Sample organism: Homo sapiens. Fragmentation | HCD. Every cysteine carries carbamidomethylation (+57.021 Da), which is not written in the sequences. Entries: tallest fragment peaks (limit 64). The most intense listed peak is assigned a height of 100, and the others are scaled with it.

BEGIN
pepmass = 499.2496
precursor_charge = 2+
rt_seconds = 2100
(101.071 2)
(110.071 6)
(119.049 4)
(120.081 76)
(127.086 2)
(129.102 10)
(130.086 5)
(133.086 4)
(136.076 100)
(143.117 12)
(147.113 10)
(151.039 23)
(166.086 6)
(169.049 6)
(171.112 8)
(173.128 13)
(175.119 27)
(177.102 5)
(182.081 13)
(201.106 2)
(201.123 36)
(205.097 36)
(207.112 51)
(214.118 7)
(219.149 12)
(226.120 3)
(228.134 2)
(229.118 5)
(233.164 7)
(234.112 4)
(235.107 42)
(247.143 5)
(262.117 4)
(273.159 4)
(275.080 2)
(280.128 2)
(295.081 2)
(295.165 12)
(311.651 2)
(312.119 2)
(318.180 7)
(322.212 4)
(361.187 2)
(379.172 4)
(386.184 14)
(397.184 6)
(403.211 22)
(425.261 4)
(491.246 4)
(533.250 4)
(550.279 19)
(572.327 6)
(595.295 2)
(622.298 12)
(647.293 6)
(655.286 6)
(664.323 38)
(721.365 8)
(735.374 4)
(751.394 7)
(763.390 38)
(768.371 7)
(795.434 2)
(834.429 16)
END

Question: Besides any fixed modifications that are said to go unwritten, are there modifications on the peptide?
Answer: No, none.

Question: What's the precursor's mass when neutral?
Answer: 996.485 Da, obtained as 2 × (m/z − 1.00728).

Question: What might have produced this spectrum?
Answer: YAVNFPMR (0.99)

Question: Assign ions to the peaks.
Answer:
m/z 120.081: imm F
m/z 136.076: imm Y
m/z 143.117: internal AV-CO
m/z 171.112: internal AV
m/z 175.119: y1
m/z 207.112: a2
m/z 214.118: internal VN
m/z 235.107: b2
m/z 262.117: internal NF
m/z 361.187: internal VNF
m/z 386.184: y3-NH3
m/z 403.211: y3
m/z 533.250: y4-NH3
m/z 550.279: y4
m/z 647.293: y5-NH3
m/z 664.323: y5
m/z 763.390: y6
m/z 834.429: y7

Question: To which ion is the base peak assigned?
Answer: The peak at m/z 136.076 comes from imm Y, that is, the immonium ion of tyrosine.